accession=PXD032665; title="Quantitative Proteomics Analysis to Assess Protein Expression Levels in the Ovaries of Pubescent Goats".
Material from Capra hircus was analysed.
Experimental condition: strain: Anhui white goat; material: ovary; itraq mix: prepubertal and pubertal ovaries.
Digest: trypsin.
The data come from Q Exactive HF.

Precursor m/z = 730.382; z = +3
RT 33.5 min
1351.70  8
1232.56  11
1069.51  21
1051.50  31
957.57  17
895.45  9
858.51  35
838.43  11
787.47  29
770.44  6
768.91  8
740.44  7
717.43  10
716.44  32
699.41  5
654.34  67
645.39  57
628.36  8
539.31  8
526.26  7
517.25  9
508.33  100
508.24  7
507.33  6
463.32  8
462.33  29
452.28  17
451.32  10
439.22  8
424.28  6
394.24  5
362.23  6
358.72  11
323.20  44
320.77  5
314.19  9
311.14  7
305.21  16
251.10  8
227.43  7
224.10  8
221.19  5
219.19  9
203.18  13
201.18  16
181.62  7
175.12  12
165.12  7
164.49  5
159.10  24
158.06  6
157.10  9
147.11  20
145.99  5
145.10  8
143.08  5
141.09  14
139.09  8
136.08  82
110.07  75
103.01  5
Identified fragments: 110.07 is imm H, 136.08 is imm Y, 143.08 is int. AA, 305.21 is intact tag, 323.20 is y2^2+, 358.72 is y3^2+, 394.24 is y4^2+, 424.28 is a1, 451.32 is y1, 452.28 is b1, 539.31 is b2, 628.36 is y2-NH3, 645.39 is y2, 654.34 is b3, 699.41 is y3-NH3, 716.44 is y3, 770.44 is y4-NH3, 787.47 is y4, 838.43 is b5, 858.51 is y5, 895.45 is b6, 957.57 is y6, 1051.50 is b8-H2O, 1069.51 is b8, 1232.56 is b9
ID: (itraq8)-FSDPSGSSYVAAAH(cam)K(itraq8) [90%]
Modifications: an iTRAQ 8-plex tag on the N-terminus, carbamidomethylation on H14 and an iTRAQ 8-plex tag on K15
Formula: C83[13C]14H149N25[15N]2O30
Monoisotopic mass: 2188.1374 Da
Explained intensity: 59%
Organism: Capra hircus
Measured neutral mass: 2188.124 Da